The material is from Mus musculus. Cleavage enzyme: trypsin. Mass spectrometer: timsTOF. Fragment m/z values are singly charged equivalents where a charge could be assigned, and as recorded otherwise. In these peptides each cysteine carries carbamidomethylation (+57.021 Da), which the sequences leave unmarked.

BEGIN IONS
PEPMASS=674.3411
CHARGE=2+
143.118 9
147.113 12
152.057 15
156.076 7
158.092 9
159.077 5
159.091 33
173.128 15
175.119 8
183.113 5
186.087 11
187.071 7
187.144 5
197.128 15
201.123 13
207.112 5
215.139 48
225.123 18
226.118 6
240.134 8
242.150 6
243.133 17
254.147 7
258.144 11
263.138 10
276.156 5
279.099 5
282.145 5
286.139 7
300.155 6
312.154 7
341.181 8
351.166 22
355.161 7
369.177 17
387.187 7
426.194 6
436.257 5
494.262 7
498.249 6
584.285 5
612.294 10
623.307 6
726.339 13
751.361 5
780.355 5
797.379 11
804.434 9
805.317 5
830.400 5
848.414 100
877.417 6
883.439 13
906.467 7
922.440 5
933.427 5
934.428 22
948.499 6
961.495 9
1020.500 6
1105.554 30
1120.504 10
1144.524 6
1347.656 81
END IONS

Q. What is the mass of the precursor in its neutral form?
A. The value is 1346.668 Da, the product of (m/z − 1.00728) and 2.

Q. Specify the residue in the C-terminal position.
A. Lysine (K).

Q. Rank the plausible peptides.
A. ELGSLPQEAFEK [99%]

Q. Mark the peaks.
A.
| m/z | ion |
|---|---|
| 147.113 | y1 |
| 276.156 | y2 |
| 494.262 | y4 |
| 623.307 | y5 |
| 751.361 | y6 |
| 848.414 | y7 |
| 961.495 | y8 |
| 1105.554 | y10 |
| 243.133 | b2 |
| 300.155 | b3 |
| 387.187 | b4 |
| 258.144 | y2-H2O |
| 830.400 | y7-H2O |
| 225.123 | b2-H2O |
| 282.145 | b3-H2O |
| 369.177 | b4-H2O |
| 215.139 | a2 |
| 355.161 | internal PQE |

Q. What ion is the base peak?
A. Ion: y7. m/z: 848.414. Corresponds to the last 7 residues (PQEAFEK), charge 1+.